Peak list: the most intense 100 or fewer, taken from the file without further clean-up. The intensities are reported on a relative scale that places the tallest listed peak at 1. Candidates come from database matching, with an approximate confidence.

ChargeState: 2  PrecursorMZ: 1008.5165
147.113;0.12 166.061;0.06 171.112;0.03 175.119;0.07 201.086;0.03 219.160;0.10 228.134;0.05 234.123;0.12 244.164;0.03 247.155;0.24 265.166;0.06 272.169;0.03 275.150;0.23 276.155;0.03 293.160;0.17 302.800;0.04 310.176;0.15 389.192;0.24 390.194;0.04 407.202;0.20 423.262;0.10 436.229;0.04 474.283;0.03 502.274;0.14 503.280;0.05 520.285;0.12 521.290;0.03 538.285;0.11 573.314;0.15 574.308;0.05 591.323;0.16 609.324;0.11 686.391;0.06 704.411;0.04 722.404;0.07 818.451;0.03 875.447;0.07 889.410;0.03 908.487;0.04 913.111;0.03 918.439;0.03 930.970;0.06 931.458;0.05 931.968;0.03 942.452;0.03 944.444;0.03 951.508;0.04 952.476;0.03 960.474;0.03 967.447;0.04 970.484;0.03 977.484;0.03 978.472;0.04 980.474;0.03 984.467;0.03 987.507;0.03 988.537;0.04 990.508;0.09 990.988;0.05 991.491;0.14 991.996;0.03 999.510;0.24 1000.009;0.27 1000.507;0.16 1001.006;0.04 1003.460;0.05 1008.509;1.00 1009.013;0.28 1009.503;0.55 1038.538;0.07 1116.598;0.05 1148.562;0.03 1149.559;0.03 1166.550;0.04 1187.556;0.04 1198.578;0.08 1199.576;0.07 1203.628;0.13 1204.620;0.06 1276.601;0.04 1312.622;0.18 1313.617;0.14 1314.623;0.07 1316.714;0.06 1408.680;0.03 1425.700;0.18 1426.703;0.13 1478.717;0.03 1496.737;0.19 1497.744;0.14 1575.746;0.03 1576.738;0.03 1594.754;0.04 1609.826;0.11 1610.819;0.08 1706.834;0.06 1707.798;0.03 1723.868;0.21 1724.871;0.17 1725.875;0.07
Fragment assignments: y1 147.113, int. NL 228.134, a2 265.166, b2-H2O 275.150, b2-H2O 13C 276.155, b2 293.160, y2 310.176, b3-H2O 389.192, b3-H2O 13C 390.194, b3 407.202, y3 423.262, int. HNLA 436.229, b4-H2O 502.274, b4-H2O 13C 503.280, b4 520.285, b4 13C 521.290, y4 538.285, b5-H2O 573.314, b5-NH3 574.308, b5 591.323, y5 609.324, b6-H2O 686.391, b6 704.411, y6 722.404, b7 818.451, y16++ 930.970, y8 951.508, b8-H2O 960.474, b8 978.472, p-H2O++ 999.510, p-H2O++ 13C 1000.009, p-H2O++ 13C2 1000.507, p-H2O++ 13C3 1001.006, p++ 1008.509, p++ 13C 1009.013, y9 1038.538, b10-H2O 1148.562, b10-H2O 13C 1149.559, b10 1166.550, y10 1198.578, y10 13C 1199.576, b11-H2O 1276.601, y11 1312.622, y11 13C 1313.617, y11 13C2 1314.623, y12-NH3 1408.680, y12 1425.700, y12 13C 1426.703, b13 1478.717, y13 1496.737, y13 13C 1497.744, b14-H2O 1575.746, b14-H2O 13C 1576.738, y14 1609.826, y14 13C 1610.819, b15 1706.834, y15 1723.868, y15 13C 1724.871, y15 13C2 1725.875
Ranked matches: {"[Acetyl]-IHNLALNC[Carbamidomethyl]STQLADLYK": "90%"}
Modifications: acetylation on the N-terminus and carbamidomethylation on C8
Calculated monoisotopic mass: 2015.0146 Da
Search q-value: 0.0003
From protein: SEC24 homolog D, COPII coat complex component (Sec24d, Q6NXL1)
Residues: 762-778
Measured neutral mass: 2015.018 Da
Residues whose order the peaks leave open: none

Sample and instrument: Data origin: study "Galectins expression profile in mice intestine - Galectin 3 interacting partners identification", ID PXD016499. Derived from Mus musculus. Sample details: strain: C57BL/6; material: jejunum enterocytes. Proteins were digested with trypsin. Fragmentation: HCD.